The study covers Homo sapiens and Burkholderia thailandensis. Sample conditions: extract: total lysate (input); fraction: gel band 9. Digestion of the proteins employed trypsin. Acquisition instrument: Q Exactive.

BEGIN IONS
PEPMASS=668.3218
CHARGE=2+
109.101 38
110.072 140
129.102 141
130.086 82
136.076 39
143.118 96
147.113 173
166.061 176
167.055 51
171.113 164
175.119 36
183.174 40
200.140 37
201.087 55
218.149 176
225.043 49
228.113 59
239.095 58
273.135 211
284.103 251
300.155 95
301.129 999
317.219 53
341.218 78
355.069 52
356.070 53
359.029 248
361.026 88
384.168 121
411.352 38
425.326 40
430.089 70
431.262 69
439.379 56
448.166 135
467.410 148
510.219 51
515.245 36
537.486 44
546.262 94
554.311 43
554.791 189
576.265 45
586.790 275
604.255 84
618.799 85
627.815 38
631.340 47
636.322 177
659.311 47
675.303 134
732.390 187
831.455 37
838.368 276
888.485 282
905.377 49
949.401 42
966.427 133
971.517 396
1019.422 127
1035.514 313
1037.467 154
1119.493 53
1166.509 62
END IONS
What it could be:
  YHM[Oxidation]GVTAENVAK - 0.99
Monoisotopic mass: 1334.6289 Da | Precursor mass error: +0.1 ppm | Explained intensity: 63% | Bonds covered: 10 of 11 | From protein: Acetyl-CoA C-acetyltransferase family protein (C7S16_0894, A0AAW9D645) | Position in protein: 155-166 | Observed mass: 1334.629 Da
Marked peaks:
imm. H	110.07
y_1-H2O	129.10
y_1-NH3	130.09
imm. Y	136.08
int(VA-CO)	143.12
y_1	147.11
int(VA)	171.11
y_2-H2O	200.14
int(AE)	201.09
y_2	218.15
a_2	273.14
b_2	301.13
y_3	317.22
b_3-CH4SO	384.17
y_4	431.26
b_3	448.17
b_9²⁺	510.22
y_11-CH4SO²⁺	554.79
y_11²⁺	586.79
b_5	604.26
y_6	631.34
precursor-CH4SO²⁺	636.32
precursor-H2O²⁺	659.31
y_7	732.39
y_8	831.46
y_9	888.49
b_8	905.38
y_10-CH4SO	971.52
b_9	1019.42
y_10	1035.51